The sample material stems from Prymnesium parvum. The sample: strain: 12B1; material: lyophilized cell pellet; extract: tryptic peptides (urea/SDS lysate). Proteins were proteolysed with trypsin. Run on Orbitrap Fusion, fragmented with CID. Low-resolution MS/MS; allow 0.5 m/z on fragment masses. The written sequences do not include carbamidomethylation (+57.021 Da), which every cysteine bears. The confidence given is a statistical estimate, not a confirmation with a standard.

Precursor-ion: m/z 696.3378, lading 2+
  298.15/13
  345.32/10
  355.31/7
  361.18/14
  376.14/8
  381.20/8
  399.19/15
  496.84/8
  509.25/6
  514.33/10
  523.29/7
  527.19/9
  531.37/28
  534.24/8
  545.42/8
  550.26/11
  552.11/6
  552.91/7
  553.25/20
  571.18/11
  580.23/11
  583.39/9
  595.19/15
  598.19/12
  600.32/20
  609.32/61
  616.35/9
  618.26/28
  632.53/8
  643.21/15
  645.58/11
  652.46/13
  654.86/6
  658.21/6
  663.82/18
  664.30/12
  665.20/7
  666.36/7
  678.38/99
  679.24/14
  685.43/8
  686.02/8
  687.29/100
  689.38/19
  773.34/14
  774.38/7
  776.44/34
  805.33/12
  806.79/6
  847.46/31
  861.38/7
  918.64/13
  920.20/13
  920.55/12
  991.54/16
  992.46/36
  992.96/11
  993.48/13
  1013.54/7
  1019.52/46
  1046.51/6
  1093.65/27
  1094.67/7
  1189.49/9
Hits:
- SSPTTAASASGIEGR (99%)
Molecular formula: C55H94N18O24
Explained intensity: 44%
Bonds covered: 8 of 14
Species: Prymnesium parvum
Neutral mass: 1390.661 Da
Peaks accounted for:
345.32  y7(2+) or a4
355.31  b4-H2O
361.18  y3
514.33  y5-NH3
527.19  b6-H2O
531.37  y5
545.42  b6
600.32  y6-H2O or y13-H2O(2+)
609.32  y13(2+)
616.35  b7
618.26  y6
685.43  b8-H2O
687.29  precursor-H2O(2+)
689.38  y7
774.38  b9
776.44  y8
847.46  y9
861.38  b10
1013.54  b12-H2O
1019.52  y11